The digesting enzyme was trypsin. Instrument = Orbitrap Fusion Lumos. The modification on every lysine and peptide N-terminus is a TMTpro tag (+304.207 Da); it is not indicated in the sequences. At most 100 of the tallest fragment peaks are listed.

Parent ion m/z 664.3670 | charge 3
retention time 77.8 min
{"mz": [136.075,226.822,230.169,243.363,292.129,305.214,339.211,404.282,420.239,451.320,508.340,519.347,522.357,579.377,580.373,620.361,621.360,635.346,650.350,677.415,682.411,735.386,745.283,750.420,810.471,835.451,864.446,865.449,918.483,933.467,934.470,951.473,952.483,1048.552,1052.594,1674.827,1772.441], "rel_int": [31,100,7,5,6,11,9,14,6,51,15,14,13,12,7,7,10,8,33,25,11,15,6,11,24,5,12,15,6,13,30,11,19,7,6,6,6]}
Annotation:
* 451.320 = y1
* 677.415 = y3
* 339.211 = y3²⁺
* 519.347 = b2
* 682.411 = b3
* 810.471 = b4
* 1052.594 = b6
* 136.075 = Y immonium
* 305.214 = whole tag
Top hit: TIYQIEMMPEK (99%)
Formula: C77[13C]14H149N15[15N]4O25S2; Theoretical neutral mass: 1990.0765 Da; Mass error: +1.4 ppm; Intensity explained: 31%; Bonds covered: 6 of 10; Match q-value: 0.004